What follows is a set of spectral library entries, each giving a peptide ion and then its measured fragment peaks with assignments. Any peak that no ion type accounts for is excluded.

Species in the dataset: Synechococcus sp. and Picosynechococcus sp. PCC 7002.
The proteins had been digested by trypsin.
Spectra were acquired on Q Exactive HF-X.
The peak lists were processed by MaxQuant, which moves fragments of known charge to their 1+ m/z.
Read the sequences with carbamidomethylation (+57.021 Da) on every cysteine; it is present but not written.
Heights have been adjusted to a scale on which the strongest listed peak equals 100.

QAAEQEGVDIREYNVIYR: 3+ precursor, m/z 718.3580
1225.661   100 "y(9)"
1953.957   49 "y(16)"
910.386   27 "b(9)-18"
1496.779   26 "y(12)"
1625.813   26 "y(13)"
1753.875   23 "y(14)"
1882.911   20 "y(15)"
1736.847   18 "y(14)-17"
201.086   18 "int(AE)"
200.102   13 "b(2)"
1340.691   13 "y(10)"
254.113   10 "b(3)-17"
1012.998   8 "y(17)^2+"
271.140   8 "b(3)"
240.097   7 "int(EQ-18)"
258.109   7 "int(EQ)"
382.169   7 "b(4)-18"
383.155   6 "b(4)-17"
556.799   5 "y(8)^2+"
253.131   5 "b(3)-18"
400.180   4 "b(4)"
Chance of being right: 0.99